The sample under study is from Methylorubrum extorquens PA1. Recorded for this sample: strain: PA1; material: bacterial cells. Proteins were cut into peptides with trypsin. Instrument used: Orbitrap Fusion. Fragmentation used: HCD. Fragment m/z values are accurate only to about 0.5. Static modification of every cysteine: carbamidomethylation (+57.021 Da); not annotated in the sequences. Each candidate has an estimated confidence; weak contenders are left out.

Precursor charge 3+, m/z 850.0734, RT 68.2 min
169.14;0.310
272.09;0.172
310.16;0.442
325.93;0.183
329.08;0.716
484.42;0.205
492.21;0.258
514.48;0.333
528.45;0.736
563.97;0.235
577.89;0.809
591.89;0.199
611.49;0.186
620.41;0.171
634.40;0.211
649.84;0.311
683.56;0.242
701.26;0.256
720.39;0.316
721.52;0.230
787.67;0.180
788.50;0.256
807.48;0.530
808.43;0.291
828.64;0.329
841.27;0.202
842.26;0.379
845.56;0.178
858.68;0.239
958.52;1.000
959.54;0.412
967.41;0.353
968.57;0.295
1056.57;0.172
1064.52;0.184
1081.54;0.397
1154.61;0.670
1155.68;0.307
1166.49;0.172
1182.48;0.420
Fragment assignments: b8 = 958.52, b10²⁺ = 577.89, b9²⁺ = 528.45, y3 = 329.08, b10 = 1154.61, y7 = 807.48, y10 = 1182.48, b8 isotope = 959.54, y9 = 1081.54, y8 = 967.41, y6 = 720.39, b10 isotope = 1155.68, y7 isotope = 808.43, y4 = 492.21, b6 = 788.50, b11²⁺ = 634.40, y8²⁺ = 484.42, y10²⁺ = 591.89, y9-NH3 = 1064.52, b7 = 845.56, y2 = 272.09
What it could be:
#1 AWHETYGLPVLVTNCSNNYGPR	very high
Modifications: only the fixed ones | Formula: C113H166N32O34S | Bond coverage: 14 of 21 | Measured neutral mass: 2547.198 Da | Residues the ladder does not order: A1-Y6, P21-R22